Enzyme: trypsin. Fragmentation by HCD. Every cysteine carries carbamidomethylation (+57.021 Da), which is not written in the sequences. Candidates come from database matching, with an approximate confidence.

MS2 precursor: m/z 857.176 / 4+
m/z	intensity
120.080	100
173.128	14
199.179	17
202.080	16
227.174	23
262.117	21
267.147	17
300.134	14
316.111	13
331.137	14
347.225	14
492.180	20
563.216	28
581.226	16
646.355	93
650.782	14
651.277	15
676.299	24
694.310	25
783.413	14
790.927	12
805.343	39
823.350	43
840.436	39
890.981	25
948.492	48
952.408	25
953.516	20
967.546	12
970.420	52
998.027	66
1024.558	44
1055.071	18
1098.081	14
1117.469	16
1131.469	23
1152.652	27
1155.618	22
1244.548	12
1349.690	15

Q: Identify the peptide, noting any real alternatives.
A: EQHDALEFFNSLVDSLDEALKALGHPAMLSK
Estimated confidence: secure

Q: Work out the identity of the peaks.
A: 347.225 y3, 646.355 y6, 783.413 y7, 840.436 y8, 953.516 y9, 1024.558 y10, 1152.652 y11, 790.927 y15 2+, 890.981 y17 2+, 948.492 y18 2+, 998.027 y19 2+, 1098.081 y21 2+, 581.226 b5, 694.310 b6, 823.350 b7, 970.420 b8, 492.180 b4-H2O, 563.216 b5-H2O, 676.299 b6-H2O, 805.343 b7-H2O, 952.408 b8-H2O, 650.782 b11-H2O 2+, 651.277 b11-NH3 2+, 202.080 int NS, 262.117 int FN, 300.134 int PAM, 316.111 int DEA, 120.080 imm. F

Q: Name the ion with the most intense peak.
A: m/z 120.080 is imm. F: the immonium ion of phenylalanine.

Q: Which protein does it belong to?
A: Ubiquitin carboxyl-terminal hydrolase 9X (USP9X, Q93008), residues 1682 to 1712.